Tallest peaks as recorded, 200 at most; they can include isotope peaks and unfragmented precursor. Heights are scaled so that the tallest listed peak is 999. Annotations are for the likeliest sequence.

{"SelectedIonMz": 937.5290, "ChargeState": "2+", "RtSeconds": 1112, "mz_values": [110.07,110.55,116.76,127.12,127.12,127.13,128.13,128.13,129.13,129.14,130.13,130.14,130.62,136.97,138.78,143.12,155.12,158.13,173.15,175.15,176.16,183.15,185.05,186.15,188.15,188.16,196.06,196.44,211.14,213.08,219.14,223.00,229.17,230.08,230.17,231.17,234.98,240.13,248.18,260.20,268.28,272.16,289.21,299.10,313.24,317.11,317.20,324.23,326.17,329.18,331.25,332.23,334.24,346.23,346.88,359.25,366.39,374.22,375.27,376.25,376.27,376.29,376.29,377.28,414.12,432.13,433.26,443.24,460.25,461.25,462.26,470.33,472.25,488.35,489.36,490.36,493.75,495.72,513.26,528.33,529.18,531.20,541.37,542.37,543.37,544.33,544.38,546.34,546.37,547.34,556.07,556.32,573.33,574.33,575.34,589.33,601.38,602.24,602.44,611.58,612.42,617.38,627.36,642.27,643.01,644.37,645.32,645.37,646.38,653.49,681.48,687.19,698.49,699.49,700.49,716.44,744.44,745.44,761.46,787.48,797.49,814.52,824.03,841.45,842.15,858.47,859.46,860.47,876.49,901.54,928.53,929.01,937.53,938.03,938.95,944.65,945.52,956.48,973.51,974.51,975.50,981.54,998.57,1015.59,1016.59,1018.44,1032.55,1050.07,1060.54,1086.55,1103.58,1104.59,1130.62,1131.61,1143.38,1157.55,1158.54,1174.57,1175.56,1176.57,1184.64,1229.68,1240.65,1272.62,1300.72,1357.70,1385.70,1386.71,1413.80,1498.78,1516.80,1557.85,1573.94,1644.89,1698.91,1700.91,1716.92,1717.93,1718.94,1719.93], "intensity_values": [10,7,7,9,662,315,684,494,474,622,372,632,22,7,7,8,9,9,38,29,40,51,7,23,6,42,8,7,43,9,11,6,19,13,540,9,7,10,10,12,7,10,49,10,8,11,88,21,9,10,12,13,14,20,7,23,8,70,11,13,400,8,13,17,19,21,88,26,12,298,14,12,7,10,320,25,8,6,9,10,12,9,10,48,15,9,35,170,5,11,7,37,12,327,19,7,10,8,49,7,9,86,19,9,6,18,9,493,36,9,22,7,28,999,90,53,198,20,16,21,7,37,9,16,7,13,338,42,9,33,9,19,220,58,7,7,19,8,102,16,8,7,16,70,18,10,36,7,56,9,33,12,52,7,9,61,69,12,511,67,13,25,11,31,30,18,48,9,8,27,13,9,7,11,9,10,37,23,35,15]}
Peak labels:
  127.12 reporter
  127.12 reporter
  127.13 reporter
  128.13 reporter
  128.13 reporter
  129.13 reporter
  129.14 reporter
  130.13 reporter
  130.14 reporter
  183.15 int PI-CO
  211.14 int PI
  213.08 int DP
  230.08 int DN
  230.17 whole tag
  231.17 whole tag 13C
  272.16 int SLA
  289.21 a1
  299.10 int DNS-H2O
  317.11 int DNS
  317.20 b1
  324.23 int PIL
  326.17 int DPI
  329.18 int GSLA
  346.23 a2
  359.25 y1-NH3
  374.22 b2
  376.27 y1
  377.28 y1 13C
  432.13 int DNSD
  433.26 a3
  443.24 b3-H2O
  461.25 b3
  462.26 b3 13C
  489.36 y2
  490.36 y2 13C
  546.34 a4
  547.34 a4 13C
  556.32 b4-H2O
  574.33 b4
  575.34 b4 13C
  602.44 y3
  617.38 a5
  627.36 b5-H2O
  645.37 b5
  646.38 b5 13C
  681.48 y4-H2O
  699.49 y4
  700.49 y4 13C
  716.44 a6
  744.44 b6
  745.44 b6 13C
  797.49 y5-NH3
  814.52 y5
  841.45 b7-H2O
  859.46 b7
  860.47 b7 13C
  901.54 y6
  928.53 precursor-H2O++
  929.01 precursor-NH3++
  937.53 precursor++
  938.03 precursor++ 13C
  945.52 a8
  956.48 b8-NH3
  973.51 b8
  974.51 b8 13C
  975.50 b8 13C2
  998.57 y7-NH3
  1015.59 y7
  1016.59 y7 13C
  1032.55 a9
  1060.54 b9
  1130.62 y8
  1131.61 y8 13C
  1157.55 b10-H2O
  1158.54 b10-NH3
  1175.56 b10
  1176.57 b10 13C
  1229.68 y9
  1272.62 b11
  1300.72 y10
  1357.70 a12
  1385.70 b12
  1386.71 b12 13C
  1413.80 y11
  1498.78 b13
  1557.85 y13
Candidate: [+229.1629]-SGSLAVDNSDPILK[+229.1629]
Match confidence: near certain
Molecular formula: C76[13C]8H142N18[15N]2O27
Theoretical neutral mass: 1873.0562 Da
Mass error: -6.8 ppm
Share of listed intensity explained: 90%
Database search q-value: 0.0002
Precursor neutral mass: 1873.043 Da
Residues whose order the peaks leave open: none

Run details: The peptides result from digestion with trypsin. These are HCD spectra.